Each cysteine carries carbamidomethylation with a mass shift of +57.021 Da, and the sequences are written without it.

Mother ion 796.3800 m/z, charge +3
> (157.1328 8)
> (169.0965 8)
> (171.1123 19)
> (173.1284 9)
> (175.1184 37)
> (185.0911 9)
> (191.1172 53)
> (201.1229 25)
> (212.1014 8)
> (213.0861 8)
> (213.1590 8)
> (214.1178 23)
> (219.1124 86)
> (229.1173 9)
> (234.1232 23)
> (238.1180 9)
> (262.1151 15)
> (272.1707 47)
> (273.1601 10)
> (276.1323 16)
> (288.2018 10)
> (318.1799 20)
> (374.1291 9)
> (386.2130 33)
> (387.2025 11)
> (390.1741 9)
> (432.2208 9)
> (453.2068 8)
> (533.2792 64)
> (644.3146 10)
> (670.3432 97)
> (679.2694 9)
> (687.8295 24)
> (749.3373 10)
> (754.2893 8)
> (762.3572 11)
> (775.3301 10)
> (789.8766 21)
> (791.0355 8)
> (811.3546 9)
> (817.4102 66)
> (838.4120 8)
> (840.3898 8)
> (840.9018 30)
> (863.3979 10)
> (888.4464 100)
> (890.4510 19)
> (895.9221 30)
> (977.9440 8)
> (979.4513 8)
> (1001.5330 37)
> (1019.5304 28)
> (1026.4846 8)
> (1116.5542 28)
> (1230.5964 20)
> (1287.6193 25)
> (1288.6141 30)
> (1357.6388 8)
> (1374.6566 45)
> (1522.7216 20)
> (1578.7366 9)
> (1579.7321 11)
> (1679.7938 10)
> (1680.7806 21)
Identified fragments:
ion	m/z
y1 +R	175.1184
y2 +P	272.1707
y3 +N	386.2130
y4 +F	533.2792
y5 +H	670.3432
y6 +F	817.4102
y7 +A	888.4464
y8 +I	1001.5330
y9 +D	1116.5542
y10 +N	1230.5964
y11 +G	1287.6193
y11++	644.3146
y12 +S	1374.6566
y12++	687.8295
y14 +GF	1578.7366
y14++	789.8766
y15 +T	1679.7938
y15++	840.3898
b2 +FA	219.1124
b3 +V	318.1799
b4 +N	432.2208
y12-NH3	1357.6388
y16-NH3++	895.9221
a2	191.1172
AV internal	171.1123
DI-CO internal	201.1229
NP internal	212.1014
VN internal	214.1178
DI internal	229.1173
FQ internal	276.1323
SGND internal	374.1291
NFQ internal	390.1741
y11 13C	1288.6141
y14 13C	1579.7321
Leading candidate: FAVNFQTGFSGNDIAFHFNPR picked at isotope +1
Probability correct: 0.40
Other possibilities: FAVNFQ(+0.98)TGFSGNDIAFHFNPR [0.20]; FAVN(+0.98)FQTGFSGNDIAFHFNPR [0.15]; FAVDFQTGFSGNDIAFHFNPR [0.15]
Observed mass: 2386.118 Da (M+1 peak)

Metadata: Source organism: Homo sapiens. Experimental condition: material: monocyte culture supernatant (secretome); method: SDS-PAGE in-gel digest, nanoLC-MS/MS Q Exactive HCD, label-free. Enzyme used for proteolysis: trypsin. MS/MS fragmentation: HCD.